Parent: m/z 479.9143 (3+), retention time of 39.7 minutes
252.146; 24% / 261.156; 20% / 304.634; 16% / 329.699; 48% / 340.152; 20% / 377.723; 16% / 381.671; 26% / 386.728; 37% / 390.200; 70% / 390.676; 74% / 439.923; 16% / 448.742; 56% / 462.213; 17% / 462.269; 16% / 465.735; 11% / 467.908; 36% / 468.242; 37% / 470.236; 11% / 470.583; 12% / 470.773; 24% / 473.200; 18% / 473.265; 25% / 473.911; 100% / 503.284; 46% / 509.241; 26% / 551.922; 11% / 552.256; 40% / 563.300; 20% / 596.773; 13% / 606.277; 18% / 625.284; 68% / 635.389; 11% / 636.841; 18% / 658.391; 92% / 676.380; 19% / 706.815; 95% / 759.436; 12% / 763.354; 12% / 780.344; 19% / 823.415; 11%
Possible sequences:
1. [Formyl]-HFTGHATPVSSLR - moderate
Assigned peaks: 462.269 y4, 658.391 y6, 329.699 y6++, 759.436 y7, 636.841 y12++, 304.634 b5++, 340.152 b6++, 780.344 b7, 390.676 b7++, 381.671 b7-H2O++, 473.911 precursor-H2O+++

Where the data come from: The sample was taken from Mus musculus. Recorded for this sample: strain: mouse embryonic stem cells; material: nuclear extract; treatment: DSSO cross-linking; extract: anti-ARID1A immunoprecipitation, high-pH reversed-phase fractionated. Cleaved with trypsin. Instrument: Orbitrap Fusion Lumos, CID.